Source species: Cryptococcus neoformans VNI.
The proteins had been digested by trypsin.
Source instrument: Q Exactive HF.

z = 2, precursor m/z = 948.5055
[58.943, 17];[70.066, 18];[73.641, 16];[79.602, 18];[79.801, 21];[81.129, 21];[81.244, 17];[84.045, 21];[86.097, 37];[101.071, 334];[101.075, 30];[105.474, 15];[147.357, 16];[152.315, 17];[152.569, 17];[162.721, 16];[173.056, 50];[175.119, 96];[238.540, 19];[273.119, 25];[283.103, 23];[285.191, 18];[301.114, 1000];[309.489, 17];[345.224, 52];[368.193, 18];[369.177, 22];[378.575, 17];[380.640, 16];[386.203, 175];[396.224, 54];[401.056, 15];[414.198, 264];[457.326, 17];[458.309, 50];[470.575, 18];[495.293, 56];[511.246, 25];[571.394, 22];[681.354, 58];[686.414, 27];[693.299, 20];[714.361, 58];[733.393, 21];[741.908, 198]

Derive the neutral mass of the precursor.
Subtract 1.00728 from the m/z and multiply the result by 2: 1894.996 Da.

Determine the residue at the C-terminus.
Arginine (R)

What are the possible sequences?
1. GDQIPGLQVNGMDILAVR (prob. 0.99)

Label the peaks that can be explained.
70.066 (P immonium) | 84.045 (Q-NH3 immonium) | 86.097 (L/I immonium) | 101.071 (Q immonium) | 173.056 (b2) | 175.119 (y1) | 273.119 (a3) | 283.103 (b3-H2O) | 301.114 (b3) | 345.224 (y3) | 386.203 (a4) | 396.224 (int. QIPG) | 414.198 (b4) | 458.309 (y4) | 495.293 (int. PGLQV) | 511.246 (b5) | 571.394 (y5) | 681.354 (b7) | 686.414 (y6) | 733.393 (y14-NH3++) | 741.908 (y14++)

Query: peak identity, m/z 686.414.
m/z 686.414 is labelled y6, which refers to the last 6 residues (DILAVR), charge 1+.

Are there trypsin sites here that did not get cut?
None were missed.